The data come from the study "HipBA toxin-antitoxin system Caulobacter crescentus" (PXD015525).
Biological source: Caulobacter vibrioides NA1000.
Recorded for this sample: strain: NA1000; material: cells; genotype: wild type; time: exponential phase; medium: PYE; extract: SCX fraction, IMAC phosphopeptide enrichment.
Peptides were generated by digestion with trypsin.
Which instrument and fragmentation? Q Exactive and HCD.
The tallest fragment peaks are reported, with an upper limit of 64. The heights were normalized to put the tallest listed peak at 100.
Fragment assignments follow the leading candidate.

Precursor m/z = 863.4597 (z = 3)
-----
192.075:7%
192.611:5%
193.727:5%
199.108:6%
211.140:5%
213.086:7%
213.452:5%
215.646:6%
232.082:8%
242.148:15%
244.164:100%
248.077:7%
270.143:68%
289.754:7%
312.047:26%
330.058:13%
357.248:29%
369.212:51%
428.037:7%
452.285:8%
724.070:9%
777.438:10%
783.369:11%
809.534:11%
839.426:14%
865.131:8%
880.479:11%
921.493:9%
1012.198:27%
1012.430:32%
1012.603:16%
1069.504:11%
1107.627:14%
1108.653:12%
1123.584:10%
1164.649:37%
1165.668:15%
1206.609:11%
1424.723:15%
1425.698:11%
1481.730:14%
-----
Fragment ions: 199.11 [b_2] | 213.09 [internal PD] | 242.15 [a_3] | 244.16 [y_2] | 270.14 [b_3] | 357.25 [y_3] | 369.21 [b_4] | 452.29 [internal PQLL] | 839.43 [b_8] | 1107.63 [y_10] | 1123.58 [b_12] | 1164.65 [y_11] | 1206.61 [b_13-H2O] | 1424.72 [b_15] | 1481.73 [b_16]
ID: [+27.9949]-IGAVVSFHGGGLTAEGPDSPQLLIPK (speculative, 35%); or other (fair, 65%)
Precursor neutral mass: 2587.357 Da